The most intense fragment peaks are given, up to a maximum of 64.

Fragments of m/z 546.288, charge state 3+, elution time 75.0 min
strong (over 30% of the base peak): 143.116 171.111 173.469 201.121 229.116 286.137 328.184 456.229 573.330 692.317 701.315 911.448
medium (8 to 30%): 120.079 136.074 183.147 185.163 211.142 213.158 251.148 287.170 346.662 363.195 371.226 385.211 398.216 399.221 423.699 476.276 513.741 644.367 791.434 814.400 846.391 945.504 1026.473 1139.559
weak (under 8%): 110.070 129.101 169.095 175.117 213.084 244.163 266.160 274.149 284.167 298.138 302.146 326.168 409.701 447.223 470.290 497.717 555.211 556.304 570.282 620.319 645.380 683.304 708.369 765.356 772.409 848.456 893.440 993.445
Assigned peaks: y_2 284.167; y_3 385.211; y_7 701.315; y_8 814.400; y_9 911.448; y_9 2+ 456.229; y_10 1026.473; y_10 2+ 513.741; y_11 1139.559; y_11 2+ 570.282; b_1 171.111; b_2 286.137; b_3 399.221; y_1-H2O 129.101; y_2-H2O 266.160; y_7-H2O 683.304; y_9-H2O 893.440; y_9-H2O 2+ 447.223; a_1 143.116; a_3 371.226; int(PL-CO) 183.147; int(IV-CO) 185.163; int(DI-CO) 201.121; int(PL) 211.142; int(DP) 213.084; int(IV) 213.158; int(DI) 229.116; int(LDP) 326.168; int(DIV) 328.184; immonium H 110.070
Sequence: (cam)-LDIVLDPLGGSDTHK (confidence 0.85)
PTMs: carbamidomethylation on the N-terminus; Calculated mass: 1635.8468 Da; Explained intensity: 62%; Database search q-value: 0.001; From protein: Synaptic vesicle membrane VAT-1-like protein (H4Q32_010289, A0ABQ8MUB4); Protein's organism: Labeo rohita; Neutral mass: 1635.842 Da; Stretches of unproven order: G9-D12, H14-K15

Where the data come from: Sample species: Labeo rohita. Proteins were digested with trypsin. Setup: Orbitrap Fusion, HCD.